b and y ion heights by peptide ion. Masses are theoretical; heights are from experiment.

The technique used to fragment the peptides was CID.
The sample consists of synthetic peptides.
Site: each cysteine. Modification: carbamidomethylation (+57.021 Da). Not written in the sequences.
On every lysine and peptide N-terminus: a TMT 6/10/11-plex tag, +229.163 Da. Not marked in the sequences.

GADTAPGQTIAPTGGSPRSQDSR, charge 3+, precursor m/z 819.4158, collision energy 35
262.151 10 y2
473.256 10 b3
505.237 1 y4
574.303 2 b4
592.269 2 y5
622.803 2 y12 2+
645.341 8 b5
658.321 1 y13 2+
765.387 2 y15 2+
799.415 2 b7
906.453 5 y18 2+
927.473 2 b8
932.989 1 b18 2+
992.496 10 y20 2+
1050.009 3 y21 2+
1098.048 100 b21 2+
1141.605 3 b10
1212.642 3 b11

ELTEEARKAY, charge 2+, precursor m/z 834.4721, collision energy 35
359.213 13 b1
419.261 2 y5 2+
472.297 11 b2
483.782 4 y6 2+
529.788 3 b7 2+
548.303 2 y7 2+
573.345 9 b3
598.827 3 y8 2+
610.376 15 y3
655.369 48 y9 2+
702.387 25 b4
708.417 20 b8 2+
743.935 100 b9 2+
766.477 4 y4
837.514 5 y5
902.467 3 b6
966.557 18 y6
1058.568 8 b7
1095.600 5 y7
1196.647 10 y8
1309.731 9 y9

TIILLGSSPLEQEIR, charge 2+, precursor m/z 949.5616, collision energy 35
288.203 5 y2
331.218 14 b1
417.246 2 y3
444.302 35 b2
529.777 8 y9 2+
545.304 14 y4
557.386 55 b3
558.288 10 y10 2+
670.470 71 b4
671.372 16 y12 2+
674.347 3 y5
783.554 50 b5
784.456 16 y14 2+
787.431 1 y6
840.576 21 b6
884.484 29 y7
927.608 22 b7
971.516 18 y8
1014.640 9 b8
1058.548 25 y9
1115.569 100 y10
1224.776 3 b10
1228.653 53 y11
1341.737 41 y12
1353.819 7 b11
1454.821 23 y13
1481.878 2 b12
1567.905 11 y14
1610.920 6 b13
1724.004 3 b14

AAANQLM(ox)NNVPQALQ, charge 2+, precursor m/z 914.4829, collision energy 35
556.309 55 y5
557.324 13 b4
655.377 3 y6
685.383 2 b5
769.420 1 y7
798.467 4 b6
883.463 3 y8
945.503 4 b7
1030.499 2 y9
1059.545 3 b8
1173.588 5 b9
1271.641 3 y11
1272.657 100 b10
1497.768 2 b12
1568.805 2 b13

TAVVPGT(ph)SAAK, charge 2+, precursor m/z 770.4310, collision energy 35
331.218 4 b1
376.276 11 y1
402.255 12 b2
447.313 6 y2
470.739 1 y7 2+
501.323 33 b3
518.350 4 y3
600.392 100 b4
605.382 35 y4
697.445 1 b5
754.466 6 b6
786.396 2 y5
843.417 28 y6
940.470 52 y7
1022.512 1 b8
1039.539 7 y8
1093.549 2 b9
1138.607 3 y9
1164.586 4 b10
1209.644 1 y10

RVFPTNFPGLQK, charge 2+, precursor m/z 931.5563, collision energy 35
376.276 64 y1
386.271 29 b1
472.779 5 b6 2+
485.340 9 b2
504.334 17 y2
546.314 2 b7 2+
567.329 40 y8 2+
615.856 24 y9 2+
617.418 7 y3
623.351 3 b9 2+
632.408 16 b3
674.440 7 y4
679.893 5 b10 2+
689.390 3 y10 2+
729.461 1 b4
738.924 2 y11 2+
743.922 12 b11 2+
771.493 100 y5
830.509 14 b5
918.561 16 y6
944.552 28 b6
1032.604 14 y7
1091.620 33 b7
1133.652 21 y8
1188.673 7 b8
1230.704 55 y9
1245.694 8 b9
1358.778 21 b10
1377.773 26 y10
1476.841 16 y11
1486.837 28 b11

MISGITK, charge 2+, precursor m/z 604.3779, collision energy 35
361.211 65 b1
376.276 44 y1
424.276 1 y6 2+
474.295 58 b2
477.323 45 y2
561.327 40 b3
618.348 23 b4
647.429 44 y4
731.432 32 b5
734.461 100 y5
832.480 18 b6
847.545 72 y6

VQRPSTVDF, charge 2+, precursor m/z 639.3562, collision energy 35
281.113 1 y2
329.239 2 b1
449.769 3 b6 2+
457.297 2 b2
499.303 7 b7 2+
556.817 100 b8 2+
613.398 3 b3
665.314 2 y6
949.474 2 y8
997.599 1 b7

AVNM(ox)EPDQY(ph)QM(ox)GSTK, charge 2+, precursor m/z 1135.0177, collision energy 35
376.276 17 y1
400.276 19 b2
477.323 12 y2
514.319 23 b3
564.355 2 y3
570.254 1 y7 2+
621.377 18 y4
661.354 11 b4
740.323 2 y10 2+
768.412 8 y5
790.397 89 b5
804.844 1 y11 2+
878.362 5 y12 2+
887.449 3 b6
896.471 8 y6
984.918 11 y14 2+
1002.476 100 b7
1139.500 1 y7
1267.559 14 y8
1373.565 7 b9
1382.586 7 y9
1479.639 92 y10
1501.623 11 b10
1608.681 3 y11
1648.659 4 b11
1705.680 1 b12
1755.717 5 y12
1792.712 1 b13
1869.760 14 y13
1893.760 4 b14
1968.828 2 y14

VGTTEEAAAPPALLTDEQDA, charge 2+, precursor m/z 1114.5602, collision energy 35
791.342 1 y7
846.441 1 b6
904.426 2 y8
917.478 2 b7
988.515 11 b8
1059.552 100 b9
1169.568 98 y11
1240.606 11 y12
1311.643 2 y13
1324.695 2 b12
1382.680 1 y14
1437.779 2 b13
1550.863 1 b14

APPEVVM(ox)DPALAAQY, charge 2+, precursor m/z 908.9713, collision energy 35
301.207 38 b1
310.140 23 y2
381.177 15 y3
452.214 19 y4
565.298 15 y5
624.355 19 b4
723.424 62 b5
733.388 46 y7
822.492 58 b6
848.415 35 y8
969.528 58 b7
995.450 31 y9
1084.555 100 b8
1094.519 31 y10
1193.587 8 y11
1252.645 50 b10
1365.729 88 b11
1436.766 85 b12
1507.803 73 b13
1516.735 69 y14

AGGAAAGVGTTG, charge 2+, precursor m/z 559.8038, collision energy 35
177.087 6 y2
278.135 3 y3
335.156 16 y4
434.225 6 y5
486.287 19 b4
491.246 52 y6
628.362 29 b6
633.320 10 y8
685.383 16 b7
784.451 100 b8
841.473 13 b9
942.521 26 b10

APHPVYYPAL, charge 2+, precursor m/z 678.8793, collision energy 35
300.192 47 y3
301.207 8 b1
366.224 25 b5 2+
447.755 81 b6 2+
463.255 28 y4
529.287 100 b7 2+
535.319 41 b3
577.813 18 b8 2+
613.332 67 b9 2+
626.318 8 y5
731.440 39 b5
822.440 16 y7
894.503 42 b6
1056.551 6 y9
1057.567 98 b7